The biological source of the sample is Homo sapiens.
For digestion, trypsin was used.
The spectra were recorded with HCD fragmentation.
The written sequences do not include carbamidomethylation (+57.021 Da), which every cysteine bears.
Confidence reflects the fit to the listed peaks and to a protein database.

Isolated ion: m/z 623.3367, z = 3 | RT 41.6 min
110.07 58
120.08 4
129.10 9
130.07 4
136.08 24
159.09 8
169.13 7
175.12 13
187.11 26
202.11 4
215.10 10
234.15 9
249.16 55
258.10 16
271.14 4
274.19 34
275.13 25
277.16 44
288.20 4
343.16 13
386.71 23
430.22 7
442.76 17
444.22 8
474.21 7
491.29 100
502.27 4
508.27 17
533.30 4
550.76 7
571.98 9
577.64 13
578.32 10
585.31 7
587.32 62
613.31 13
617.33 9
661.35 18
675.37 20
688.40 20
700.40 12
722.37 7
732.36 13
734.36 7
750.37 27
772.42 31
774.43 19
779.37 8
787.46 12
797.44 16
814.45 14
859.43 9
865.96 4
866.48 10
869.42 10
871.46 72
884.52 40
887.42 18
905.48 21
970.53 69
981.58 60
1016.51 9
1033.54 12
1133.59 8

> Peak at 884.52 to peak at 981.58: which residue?
A residue mass of 97.05, that of proline (P), matches the observed gap of 97.06.

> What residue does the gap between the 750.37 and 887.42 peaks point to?
Gap: 137.05 | Match: histidine (H) | Residue mass: 137.06

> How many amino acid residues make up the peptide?
Peptide length = 16 residues.

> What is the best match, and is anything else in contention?
HHTINFHPPVSAEIIR
ID confidence: very high, 99%

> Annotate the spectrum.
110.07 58 Imm-H
120.08 4 Imm-F
129.10 9 ?
130.07 4 ?
136.08 24 ?
159.09 8 ?
169.13 7 ?
175.12 13 y1
187.11 26 ?
202.11 4 ?
215.10 10 ?
234.15 9 ?
249.16 55 ?
258.10 16 ?
271.14 4 ?
274.19 34 ?
275.13 25 b2
277.16 44 ?
288.20 4 y2
343.16 13 ?
386.71 23 ?
430.22 7 ?
442.76 17 y8 2+
444.22 8 b7 2+
474.21 7 ?
491.29 100 y9 2+
502.27 4 ?
508.27 17 ?
533.30 4 ?
550.76 7 ?
571.98 9 ?
577.64 13 ?
578.32 10 ?
585.31 7 ?
587.32 62 ?
613.31 13 ?
617.33 9 prec-H2O 3+
661.35 18 ?
675.37 20 ?
688.40 20 y6
700.40 12 ?
722.37 7 a6
732.36 13 b6-H2O
734.36 7 b13 2+
750.37 27 b6
772.42 31 ?
774.43 19 ?
779.37 8 ?
787.46 12 y7
797.44 16 y14 2+
814.45 14 ?
859.43 9 a7
865.96 4 y15 2+
866.48 10 ?
869.42 10 b7-H2O
871.46 72 ?
884.52 40 y8
887.42 18 b7
905.48 21 ?
970.53 69 ?
981.58 60 y9
1016.51 9 ?
1033.54 12 ?
1133.59 8 ?

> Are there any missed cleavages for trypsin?
None were missed.

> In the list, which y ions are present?
y1, y2, y6, y7, y8, y9, y14 and y15.